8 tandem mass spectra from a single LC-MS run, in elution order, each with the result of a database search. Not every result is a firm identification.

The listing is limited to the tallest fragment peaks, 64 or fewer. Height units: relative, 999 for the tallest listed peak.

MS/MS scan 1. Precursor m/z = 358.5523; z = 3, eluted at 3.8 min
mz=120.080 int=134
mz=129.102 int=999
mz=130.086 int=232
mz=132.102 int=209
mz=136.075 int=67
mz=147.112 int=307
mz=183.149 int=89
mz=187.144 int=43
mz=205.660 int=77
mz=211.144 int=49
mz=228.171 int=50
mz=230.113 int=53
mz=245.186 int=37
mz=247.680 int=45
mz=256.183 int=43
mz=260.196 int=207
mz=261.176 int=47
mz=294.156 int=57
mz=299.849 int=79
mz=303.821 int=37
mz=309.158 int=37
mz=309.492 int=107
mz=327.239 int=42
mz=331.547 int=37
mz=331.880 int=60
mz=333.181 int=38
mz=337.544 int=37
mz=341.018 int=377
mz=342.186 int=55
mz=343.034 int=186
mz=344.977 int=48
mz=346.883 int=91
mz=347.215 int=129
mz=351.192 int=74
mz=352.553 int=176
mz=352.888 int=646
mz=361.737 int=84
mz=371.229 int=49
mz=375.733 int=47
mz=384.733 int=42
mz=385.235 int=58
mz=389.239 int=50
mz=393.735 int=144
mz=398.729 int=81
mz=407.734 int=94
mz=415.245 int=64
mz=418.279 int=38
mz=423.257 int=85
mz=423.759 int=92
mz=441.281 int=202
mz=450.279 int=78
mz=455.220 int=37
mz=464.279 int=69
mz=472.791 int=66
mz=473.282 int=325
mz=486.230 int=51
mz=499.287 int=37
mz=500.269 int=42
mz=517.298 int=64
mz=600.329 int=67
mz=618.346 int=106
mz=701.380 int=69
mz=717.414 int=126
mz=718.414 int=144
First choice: not identified

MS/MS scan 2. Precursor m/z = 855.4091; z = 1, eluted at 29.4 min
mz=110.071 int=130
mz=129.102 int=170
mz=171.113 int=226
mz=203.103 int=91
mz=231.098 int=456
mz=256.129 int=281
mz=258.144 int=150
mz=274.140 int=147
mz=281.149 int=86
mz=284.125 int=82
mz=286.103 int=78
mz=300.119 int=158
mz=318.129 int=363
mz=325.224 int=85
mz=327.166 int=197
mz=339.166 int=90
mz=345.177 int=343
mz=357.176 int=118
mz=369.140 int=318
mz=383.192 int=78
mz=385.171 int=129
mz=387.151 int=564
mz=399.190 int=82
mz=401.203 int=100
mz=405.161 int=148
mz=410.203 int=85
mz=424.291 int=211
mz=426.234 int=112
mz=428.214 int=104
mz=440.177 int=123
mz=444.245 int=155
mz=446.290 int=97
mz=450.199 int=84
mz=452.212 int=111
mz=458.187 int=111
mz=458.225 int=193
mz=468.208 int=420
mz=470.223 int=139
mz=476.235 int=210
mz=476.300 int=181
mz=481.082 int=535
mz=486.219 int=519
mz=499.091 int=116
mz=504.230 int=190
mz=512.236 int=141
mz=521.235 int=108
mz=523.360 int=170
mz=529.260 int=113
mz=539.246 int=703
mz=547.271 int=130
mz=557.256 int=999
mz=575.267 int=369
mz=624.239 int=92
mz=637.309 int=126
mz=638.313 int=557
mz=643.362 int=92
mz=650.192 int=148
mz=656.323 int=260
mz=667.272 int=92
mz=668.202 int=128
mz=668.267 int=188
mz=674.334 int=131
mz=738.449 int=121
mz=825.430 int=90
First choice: TESSVAVY, probability 90%
Mass error: -0.4 ppm | Order taken from the database: T1-E2
Interpreted peaks:
mz=110.071 int=130 = ?
mz=129.102 int=170 = ?
mz=171.113 int=226 = ?
mz=203.103 int=91 = a2+
mz=231.098 int=456 = b2+
mz=256.129 int=281 = int SSV-H2O
mz=258.144 int=150 = int SVA
mz=274.140 int=147 = int SSV
mz=281.149 int=86 = y2+
mz=284.125 int=82 = ?
mz=286.103 int=78 = ?
mz=300.119 int=158 = ?
mz=318.129 int=363 = b3+
mz=325.224 int=85 = ?
mz=327.166 int=197 = ?
mz=339.166 int=90 = ?
mz=345.177 int=343 = int SSVA
mz=357.176 int=118 = ?
mz=369.140 int=318 = ?
mz=383.192 int=78 = ?
mz=385.171 int=129 = ?
mz=387.151 int=564 = b4-H2O+
mz=399.190 int=82 = ?
mz=401.203 int=100 = ?
mz=405.161 int=148 = b4+
mz=410.203 int=85 = ?
mz=424.291 int=211 = ?
mz=426.234 int=112 = ?
mz=428.214 int=104 = ?
mz=440.177 int=123 = ?
mz=444.245 int=155 = ?
mz=446.290 int=97 = ?
mz=450.199 int=84 = ?
mz=452.212 int=111 = ?
mz=458.187 int=111 = ?
mz=458.225 int=193 = ?
mz=468.208 int=420 = ?
mz=470.223 int=139 = ?
mz=476.235 int=210 = a5+
mz=476.300 int=181 = ?
mz=481.082 int=535 = ?
mz=486.219 int=519 = b5-H2O+
mz=499.091 int=116 = ?
mz=504.230 int=190 = b5+
mz=512.236 int=141 = ?
mz=521.235 int=108 = ?
mz=523.360 int=170 = ?
mz=529.260 int=113 = ?
mz=539.246 int=703 = ?
mz=547.271 int=130 = a6+
mz=557.256 int=999 = b6-H2O+
mz=575.267 int=369 = b6+
mz=624.239 int=92 = ?
mz=637.309 int=126 = ?
mz=638.313 int=557 = ?
mz=643.362 int=92 = ?
mz=650.192 int=148 = ?
mz=656.323 int=260 = b7-H2O+
mz=667.272 int=92 = ?
mz=668.202 int=128 = ?
mz=668.267 int=188 = ?
mz=674.334 int=131 = b7+
mz=738.449 int=121 = ?
mz=825.430 int=90 = ?

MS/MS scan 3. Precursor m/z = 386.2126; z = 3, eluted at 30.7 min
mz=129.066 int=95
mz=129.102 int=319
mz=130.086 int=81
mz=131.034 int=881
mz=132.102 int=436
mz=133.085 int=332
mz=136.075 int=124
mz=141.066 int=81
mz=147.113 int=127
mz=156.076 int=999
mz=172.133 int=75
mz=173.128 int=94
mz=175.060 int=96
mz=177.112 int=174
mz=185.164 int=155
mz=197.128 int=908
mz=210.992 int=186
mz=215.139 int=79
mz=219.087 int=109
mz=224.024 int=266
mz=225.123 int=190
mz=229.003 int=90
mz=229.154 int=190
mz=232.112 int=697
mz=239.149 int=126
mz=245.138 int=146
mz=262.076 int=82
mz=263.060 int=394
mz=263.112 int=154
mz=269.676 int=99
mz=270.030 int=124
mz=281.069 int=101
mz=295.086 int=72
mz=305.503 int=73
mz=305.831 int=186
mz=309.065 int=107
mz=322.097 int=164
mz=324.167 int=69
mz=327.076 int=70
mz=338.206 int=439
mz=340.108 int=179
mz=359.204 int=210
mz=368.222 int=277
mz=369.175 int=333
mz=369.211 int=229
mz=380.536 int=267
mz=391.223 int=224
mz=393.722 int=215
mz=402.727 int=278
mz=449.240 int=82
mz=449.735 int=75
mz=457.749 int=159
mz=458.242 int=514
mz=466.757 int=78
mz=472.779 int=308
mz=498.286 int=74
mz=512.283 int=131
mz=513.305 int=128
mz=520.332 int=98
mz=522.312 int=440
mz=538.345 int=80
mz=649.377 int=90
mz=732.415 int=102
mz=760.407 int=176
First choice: [-17.0265]-QLQEHRLLH, probability 90%
Mass error: +0.9 ppm | Order taken from the database: Q1-L2, R6-L8
Interpreted peaks:
mz=129.066 int=95 = ?
mz=129.102 int=319 = ?
mz=130.086 int=81 = ?
mz=131.034 int=881 = ?
mz=132.102 int=436 = ?
mz=133.085 int=332 = ?
mz=136.075 int=124 = ?
mz=141.066 int=81 = ?
mz=147.113 int=127 = ?
mz=156.076 int=999 = y1+
mz=172.133 int=75 = ?
mz=173.128 int=94 = ?
mz=175.060 int=96 = ?
mz=177.112 int=174 = ?
mz=185.164 int=155 = ?
mz=197.128 int=908 = a2+
mz=210.992 int=186 = ?
mz=215.139 int=79 = ?
mz=219.087 int=109 = ?
mz=224.024 int=266 = ?
mz=225.123 int=190 = b2+
mz=229.003 int=90 = ?
mz=229.154 int=190 = ?
mz=232.112 int=697 = ?
mz=239.149 int=126 = ?
mz=245.138 int=146 = ?
mz=262.076 int=82 = ?
mz=263.060 int=394 = ?
mz=263.112 int=154 = ?
mz=269.676 int=99 = y4++
mz=270.030 int=124 = ?
mz=281.069 int=101 = ?
mz=295.086 int=72 = ?
mz=305.503 int=73 = ?
mz=305.831 int=186 = ?
mz=309.065 int=107 = ?
mz=322.097 int=164 = ?
mz=324.167 int=69 = ?
mz=327.076 int=70 = ?
mz=338.206 int=439 = y5++
mz=340.108 int=179 = ?
mz=359.204 int=210 = ?
mz=368.222 int=277 = ?
mz=369.175 int=333 = ?
mz=369.211 int=229 = ?
mz=380.536 int=267 = parent-NH3+++
mz=391.223 int=224 = ?
mz=393.722 int=215 = y6-H2O++
mz=402.727 int=278 = y6++
mz=449.240 int=82 = ?
mz=449.735 int=75 = ?
mz=457.749 int=159 = y7-H2O++
mz=458.242 int=514 = y7-NH3++
mz=466.757 int=78 = y7++
mz=472.779 int=308 = ?
mz=498.286 int=74 = ?
mz=512.283 int=131 = ?
mz=513.305 int=128 = ?
mz=520.332 int=98 = y4-H2O+
mz=522.312 int=440 = ?
mz=538.345 int=80 = y4+
mz=649.377 int=90 = ?
mz=732.415 int=102 = ?
mz=760.407 int=176 = ?

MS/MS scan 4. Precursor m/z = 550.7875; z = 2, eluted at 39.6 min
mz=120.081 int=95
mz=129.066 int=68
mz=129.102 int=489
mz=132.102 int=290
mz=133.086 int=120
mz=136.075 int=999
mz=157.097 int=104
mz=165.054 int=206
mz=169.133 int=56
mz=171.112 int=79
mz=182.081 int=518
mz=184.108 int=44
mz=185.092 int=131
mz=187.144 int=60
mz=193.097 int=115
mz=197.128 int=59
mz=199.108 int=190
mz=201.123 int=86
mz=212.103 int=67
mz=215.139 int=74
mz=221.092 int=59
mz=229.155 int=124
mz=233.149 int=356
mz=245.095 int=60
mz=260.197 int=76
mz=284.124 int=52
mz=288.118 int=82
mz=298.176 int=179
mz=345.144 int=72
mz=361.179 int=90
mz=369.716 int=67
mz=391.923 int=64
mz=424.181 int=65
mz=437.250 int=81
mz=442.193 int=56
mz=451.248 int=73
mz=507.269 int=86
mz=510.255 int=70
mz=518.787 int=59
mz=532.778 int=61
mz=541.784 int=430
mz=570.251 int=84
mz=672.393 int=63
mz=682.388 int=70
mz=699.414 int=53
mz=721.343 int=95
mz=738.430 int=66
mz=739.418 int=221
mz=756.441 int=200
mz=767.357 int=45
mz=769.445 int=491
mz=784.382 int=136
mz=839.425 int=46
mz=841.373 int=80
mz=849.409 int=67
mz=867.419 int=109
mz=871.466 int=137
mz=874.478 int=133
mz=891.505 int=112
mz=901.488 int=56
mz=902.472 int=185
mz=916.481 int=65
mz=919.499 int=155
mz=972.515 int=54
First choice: QTIRSIGYY, probability 90%
Mass error: -5.2 ppm | Order taken from the database: I3-I6
Interpreted peaks:
mz=120.081 int=95 = ?
mz=129.066 int=68 = ?
mz=129.102 int=489 = ?
mz=132.102 int=290 = ?
mz=133.086 int=120 = ?
mz=136.075 int=999 = Y immonium
mz=157.097 int=104 = ?
mz=165.054 int=206 = ?
mz=169.133 int=56 = ?
mz=171.112 int=79 = ?
mz=182.081 int=518 = y1+
mz=184.108 int=44 = ?
mz=185.092 int=131 = ?
mz=187.144 int=60 = ?
mz=193.097 int=115 = ?
mz=197.128 int=59 = ?
mz=199.108 int=190 = ?
mz=201.123 int=86 = ?
mz=212.103 int=67 = b2-H2O+
mz=215.139 int=74 = ?
mz=221.092 int=59 = ?
mz=229.155 int=124 = ?
mz=233.149 int=356 = ?
mz=245.095 int=60 = ?
mz=260.197 int=76 = ?
mz=284.124 int=52 = ?
mz=288.118 int=82 = ?
mz=298.176 int=179 = ?
mz=345.144 int=72 = y2+
mz=361.179 int=90 = ?
mz=369.716 int=67 = b7-H2O++
mz=391.923 int=64 = ?
mz=424.181 int=65 = ?
mz=437.250 int=81 = ?
mz=442.193 int=56 = ?
mz=451.248 int=73 = b8-H2O++
mz=507.269 int=86 = ?
mz=510.255 int=70 = ?
mz=518.787 int=59 = ?
mz=532.778 int=61 = ?
mz=541.784 int=430 = parent-H2O++
mz=570.251 int=84 = ?
mz=672.393 int=63 = ?
mz=682.388 int=70 = b6-NH3+
mz=699.414 int=53 = b6+
mz=721.343 int=95 = ?
mz=738.430 int=66 = b7-H2O+
mz=739.418 int=221 = ?
mz=756.441 int=200 = b7+
mz=767.357 int=45 = ?
mz=769.445 int=491 = ?
mz=784.382 int=136 = ?
mz=839.425 int=46 = ?
mz=841.373 int=80 = ?
mz=849.409 int=67 = ?
mz=867.419 int=109 = ?
mz=871.466 int=137 = y7+
mz=874.478 int=133 = ?
mz=891.505 int=112 = a8+
mz=901.488 int=56 = b8-H2O+
mz=902.472 int=185 = b8-NH3+
mz=916.481 int=65 = ?
mz=919.499 int=155 = b8+
mz=972.515 int=54 = y8+
Probable second peptide in the scan: SPM[+15.9949]PPSEVKL (2+, m/z 550.79): y1+ = 132.10, b2+ = 185.09, y2+ = 260.20, y6+ = 672.39, y7+ = 769.45, b8+ = 841.37, y8+ = 916.48

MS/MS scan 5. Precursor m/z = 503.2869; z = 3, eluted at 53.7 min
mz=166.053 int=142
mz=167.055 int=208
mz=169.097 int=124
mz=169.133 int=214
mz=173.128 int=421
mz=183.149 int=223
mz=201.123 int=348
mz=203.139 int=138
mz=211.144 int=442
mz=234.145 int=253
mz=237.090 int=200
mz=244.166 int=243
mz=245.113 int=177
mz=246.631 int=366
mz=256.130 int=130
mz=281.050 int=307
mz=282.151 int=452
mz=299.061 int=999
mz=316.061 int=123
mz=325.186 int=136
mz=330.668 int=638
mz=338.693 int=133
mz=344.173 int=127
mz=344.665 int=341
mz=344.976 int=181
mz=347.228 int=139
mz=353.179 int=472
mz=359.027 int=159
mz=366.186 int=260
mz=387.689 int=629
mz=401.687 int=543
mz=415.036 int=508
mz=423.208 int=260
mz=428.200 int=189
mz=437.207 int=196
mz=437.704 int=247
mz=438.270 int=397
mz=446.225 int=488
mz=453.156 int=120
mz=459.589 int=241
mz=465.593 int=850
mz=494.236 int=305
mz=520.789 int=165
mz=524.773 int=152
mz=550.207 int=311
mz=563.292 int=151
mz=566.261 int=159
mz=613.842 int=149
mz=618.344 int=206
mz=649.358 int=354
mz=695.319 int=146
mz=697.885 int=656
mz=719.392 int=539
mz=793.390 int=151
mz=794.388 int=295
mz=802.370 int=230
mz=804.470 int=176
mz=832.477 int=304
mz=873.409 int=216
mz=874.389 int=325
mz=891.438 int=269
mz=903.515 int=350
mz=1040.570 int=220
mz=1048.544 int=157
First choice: LPASVHALTGVDLSK, probability 99%
Mass error: -1.1 ppm | Order taken from the database: S4-V5, G10-D12, S14-K15
Interpreted peaks:
mz=166.053 int=142 = ?
mz=167.055 int=208 = ?
mz=169.097 int=124 = ?
mz=169.133 int=214 = ?
mz=173.128 int=421 = ?
mz=183.149 int=223 = a2+
mz=201.123 int=348 = ?
mz=203.139 int=138 = ?
mz=211.144 int=442 = b2+
mz=234.145 int=253 = y2+
mz=237.090 int=200 = ?
mz=244.166 int=243 = ?
mz=245.113 int=177 = ?
mz=246.631 int=366 = ?
mz=256.130 int=130 = int PAS
mz=281.050 int=307 = ?
mz=282.151 int=452 = ?
mz=299.061 int=999 = ?
mz=316.061 int=123 = ?
mz=325.186 int=136 = ?
mz=330.668 int=638 = ?
mz=338.693 int=133 = b7++
mz=344.173 int=127 = ?
mz=344.665 int=341 = ?
mz=344.976 int=181 = ?
mz=347.228 int=139 = y3+
mz=353.179 int=472 = ?
mz=359.027 int=159 = ?
mz=366.186 int=260 = ?
mz=387.689 int=629 = ?
mz=401.687 int=543 = ?
mz=415.036 int=508 = ?
mz=423.208 int=260 = ?
mz=428.200 int=189 = ?
mz=437.207 int=196 = ?
mz=437.704 int=247 = ?
mz=438.270 int=397 = ?
mz=446.225 int=488 = ?
mz=453.156 int=120 = ?
mz=459.589 int=241 = ?
mz=465.593 int=850 = y14+++
mz=494.236 int=305 = ?
mz=520.789 int=165 = y10++
mz=524.773 int=152 = ?
mz=550.207 int=311 = ?
mz=563.292 int=151 = int PASVHA
mz=566.261 int=159 = ?
mz=613.842 int=149 = y12++
mz=618.344 int=206 = y6+
mz=649.358 int=354 = y13++
mz=695.319 int=146 = ?
mz=697.885 int=656 = y14++
mz=719.392 int=539 = y7+
mz=793.390 int=151 = ?
mz=794.388 int=295 = ?
mz=802.370 int=230 = ?
mz=804.470 int=176 = ?
mz=832.477 int=304 = y8+
mz=873.409 int=216 = ?
mz=874.389 int=325 = ?
mz=891.438 int=269 = ?
mz=903.515 int=350 = y9+
mz=1040.570 int=220 = y10+
mz=1048.544 int=157 = ?

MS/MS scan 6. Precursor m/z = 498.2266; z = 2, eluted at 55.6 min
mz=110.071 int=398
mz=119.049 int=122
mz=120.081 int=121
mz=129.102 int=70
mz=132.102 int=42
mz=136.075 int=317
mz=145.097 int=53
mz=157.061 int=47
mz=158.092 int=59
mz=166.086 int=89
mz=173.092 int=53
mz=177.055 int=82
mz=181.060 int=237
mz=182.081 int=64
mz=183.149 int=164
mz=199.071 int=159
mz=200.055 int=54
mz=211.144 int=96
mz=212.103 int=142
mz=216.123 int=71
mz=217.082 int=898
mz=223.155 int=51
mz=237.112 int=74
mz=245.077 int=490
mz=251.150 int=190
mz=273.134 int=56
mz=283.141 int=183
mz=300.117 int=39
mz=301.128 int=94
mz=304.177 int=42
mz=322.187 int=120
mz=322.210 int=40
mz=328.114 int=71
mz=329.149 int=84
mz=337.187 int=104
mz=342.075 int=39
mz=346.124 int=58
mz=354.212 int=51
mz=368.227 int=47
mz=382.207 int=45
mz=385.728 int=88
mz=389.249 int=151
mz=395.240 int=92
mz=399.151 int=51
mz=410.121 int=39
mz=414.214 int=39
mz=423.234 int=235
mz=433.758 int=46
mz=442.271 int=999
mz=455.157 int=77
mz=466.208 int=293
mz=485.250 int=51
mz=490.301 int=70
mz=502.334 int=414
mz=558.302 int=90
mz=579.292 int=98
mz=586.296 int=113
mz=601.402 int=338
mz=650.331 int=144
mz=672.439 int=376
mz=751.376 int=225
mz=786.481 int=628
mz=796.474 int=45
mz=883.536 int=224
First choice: unidentified
Seems to contain ions of: LPNAVITRI (2+, m/z 498.81): y1+ = 132.10, b2+ = 211.14, y3+ = 389.25, y4+ = 502.33, y5+ = 601.40, y6+ = 672.44, y7+ = 786.48, y8+ = 883.54

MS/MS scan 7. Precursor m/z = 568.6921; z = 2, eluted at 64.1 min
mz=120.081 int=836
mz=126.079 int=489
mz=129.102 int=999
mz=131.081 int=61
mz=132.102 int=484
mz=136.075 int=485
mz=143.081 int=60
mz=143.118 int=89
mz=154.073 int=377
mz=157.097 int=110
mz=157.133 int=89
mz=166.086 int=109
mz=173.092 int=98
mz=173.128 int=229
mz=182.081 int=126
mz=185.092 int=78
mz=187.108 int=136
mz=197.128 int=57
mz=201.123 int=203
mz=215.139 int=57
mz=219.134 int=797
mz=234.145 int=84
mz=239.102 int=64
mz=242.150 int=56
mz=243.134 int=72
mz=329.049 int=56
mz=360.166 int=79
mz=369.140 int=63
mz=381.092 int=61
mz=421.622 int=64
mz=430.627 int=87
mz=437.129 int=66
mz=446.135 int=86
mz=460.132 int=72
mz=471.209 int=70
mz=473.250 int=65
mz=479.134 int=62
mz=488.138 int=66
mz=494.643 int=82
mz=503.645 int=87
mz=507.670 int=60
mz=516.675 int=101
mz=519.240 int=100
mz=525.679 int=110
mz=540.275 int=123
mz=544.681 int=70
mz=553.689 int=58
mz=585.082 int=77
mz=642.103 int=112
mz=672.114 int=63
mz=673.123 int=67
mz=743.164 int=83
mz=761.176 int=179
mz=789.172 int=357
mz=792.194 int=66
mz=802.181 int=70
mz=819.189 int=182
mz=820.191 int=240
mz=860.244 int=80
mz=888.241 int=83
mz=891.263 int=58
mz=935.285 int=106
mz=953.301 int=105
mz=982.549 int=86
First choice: no confident match

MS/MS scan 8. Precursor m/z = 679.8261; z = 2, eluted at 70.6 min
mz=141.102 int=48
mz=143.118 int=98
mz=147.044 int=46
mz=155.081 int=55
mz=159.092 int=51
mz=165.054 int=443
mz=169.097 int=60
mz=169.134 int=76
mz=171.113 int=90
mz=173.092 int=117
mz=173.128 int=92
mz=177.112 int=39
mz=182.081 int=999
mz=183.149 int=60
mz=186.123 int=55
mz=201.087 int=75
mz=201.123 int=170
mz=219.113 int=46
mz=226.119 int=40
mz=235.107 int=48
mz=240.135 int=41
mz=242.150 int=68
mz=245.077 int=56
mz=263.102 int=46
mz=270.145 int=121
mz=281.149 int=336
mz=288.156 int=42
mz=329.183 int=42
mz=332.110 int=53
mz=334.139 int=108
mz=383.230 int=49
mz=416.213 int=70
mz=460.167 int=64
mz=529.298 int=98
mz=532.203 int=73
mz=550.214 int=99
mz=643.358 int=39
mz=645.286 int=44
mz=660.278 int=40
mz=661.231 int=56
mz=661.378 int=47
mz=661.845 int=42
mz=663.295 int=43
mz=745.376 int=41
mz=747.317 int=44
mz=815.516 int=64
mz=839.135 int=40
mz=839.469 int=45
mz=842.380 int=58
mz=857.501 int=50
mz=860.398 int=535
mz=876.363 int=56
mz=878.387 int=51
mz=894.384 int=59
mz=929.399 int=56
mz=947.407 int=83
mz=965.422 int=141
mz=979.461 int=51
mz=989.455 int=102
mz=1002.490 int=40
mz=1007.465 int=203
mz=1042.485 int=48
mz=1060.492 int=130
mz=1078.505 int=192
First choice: ISSLQSEDFAVY, probability 99%
Mass error: -1.8 ppm | Order taken from the database: I1-S2, L4-Q5, S6-E7
Interpreted peaks:
mz=141.102 int=48 = ?
mz=143.118 int=98 = int AV-CO
mz=147.044 int=46 = ?
mz=155.081 int=55 = ?
mz=159.092 int=51 = ?
mz=165.054 int=443 = ?
mz=169.097 int=60 = ?
mz=169.134 int=76 = ?
mz=171.113 int=90 = int AV
mz=173.092 int=117 = ?
mz=173.128 int=92 = a2+
mz=177.112 int=39 = ?
mz=182.081 int=999 = y1+
mz=183.149 int=60 = ?
mz=186.123 int=55 = ?
mz=201.087 int=75 = ?
mz=201.123 int=170 = b2+
mz=219.113 int=46 = int FA
mz=226.119 int=40 = ?
mz=235.107 int=48 = int DF-CO
mz=240.135 int=41 = ?
mz=242.150 int=68 = int LQ
mz=245.077 int=56 = int ED
mz=263.102 int=46 = int DF
mz=270.145 int=121 = b3-H2O+
mz=281.149 int=336 = y2+
mz=288.156 int=42 = b3+
mz=329.183 int=42 = int SLQ
mz=332.110 int=53 = int SED
mz=334.139 int=108 = int DFA
mz=383.230 int=49 = b4-H2O+
mz=416.213 int=70 = int SSLQ
mz=460.167 int=64 = int QSED
mz=529.298 int=98 = b5+
mz=532.203 int=73 = ?
mz=550.214 int=99 = ?
mz=643.358 int=39 = ?
mz=645.286 int=44 = ?
mz=660.278 int=40 = ?
mz=661.231 int=56 = ?
mz=661.378 int=47 = ?
mz=661.845 int=42 = ?
mz=663.295 int=43 = ?
mz=745.376 int=41 = b7+
mz=747.317 int=44 = ?
mz=815.516 int=64 = ?
mz=839.135 int=40 = ?
mz=839.469 int=45 = ?
mz=842.380 int=58 = ?
mz=857.501 int=50 = ?
mz=860.398 int=535 = b8+
mz=876.363 int=56 = ?
mz=878.387 int=51 = ?
mz=894.384 int=59 = ?
mz=929.399 int=56 = ?
mz=947.407 int=83 = ?
mz=965.422 int=141 = ?
mz=979.461 int=51 = ?
mz=989.455 int=102 = b9-H2O+
mz=1002.490 int=40 = ?
mz=1007.465 int=203 = b9+
mz=1042.485 int=48 = ?
mz=1060.492 int=130 = b10-H2O+
mz=1078.505 int=192 = b10+

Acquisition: The analysed material came from Homo sapiens. Recorded for this sample: strain: LP-1; material: cell line MHC class I immunopeptides; extract: sequential acetonitrile elution (mix). The peptides were analyzed without enzymatic digestion. Run on Q Exactive, fragmented with HCD.